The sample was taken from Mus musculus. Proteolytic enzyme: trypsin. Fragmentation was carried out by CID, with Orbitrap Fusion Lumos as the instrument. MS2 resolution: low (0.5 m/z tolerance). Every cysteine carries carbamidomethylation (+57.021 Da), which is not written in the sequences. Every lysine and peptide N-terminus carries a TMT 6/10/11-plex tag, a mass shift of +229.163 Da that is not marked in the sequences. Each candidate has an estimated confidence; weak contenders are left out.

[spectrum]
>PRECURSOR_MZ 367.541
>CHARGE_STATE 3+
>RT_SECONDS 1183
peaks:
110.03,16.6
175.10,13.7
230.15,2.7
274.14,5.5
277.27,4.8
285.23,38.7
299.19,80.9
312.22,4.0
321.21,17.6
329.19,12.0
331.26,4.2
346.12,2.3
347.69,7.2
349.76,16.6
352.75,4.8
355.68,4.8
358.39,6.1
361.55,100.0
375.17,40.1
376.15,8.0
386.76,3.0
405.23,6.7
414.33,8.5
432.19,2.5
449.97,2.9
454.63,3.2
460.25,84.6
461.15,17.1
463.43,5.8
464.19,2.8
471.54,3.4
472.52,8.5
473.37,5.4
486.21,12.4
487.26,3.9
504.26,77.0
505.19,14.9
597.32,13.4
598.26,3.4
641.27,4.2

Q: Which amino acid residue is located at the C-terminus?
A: That is arginine (R).

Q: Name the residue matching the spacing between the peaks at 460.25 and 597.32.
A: The spacing comes out at 137.07. That corresponds to histidine (H), residue mass 137.06.

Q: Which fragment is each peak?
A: 175.10 is y1 +R | 274.14 is y2 +V | 375.17 is y3 +T | 504.26 is y4 +E | 641.27 is y5 +H | 321.21 is y5²⁺ | 386.76 is y6²⁺ +M | 329.19 is b1 +V | 460.25 is b2 +M | 597.32 is b3 +H | 299.19 is b3²⁺ | 414.33 is b5²⁺ +ET | 486.21 is y4-H2O | 405.23 is b5-H2O²⁺ | 432.19 is a2 | 361.55 is precursor-H2O³⁺ | 110.03 is imm H | 376.15 is y3 13C | 461.15 is b2 13C | 505.19 is y4 13C | 598.26 is b3 13C

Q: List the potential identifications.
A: VMHETVR (99%)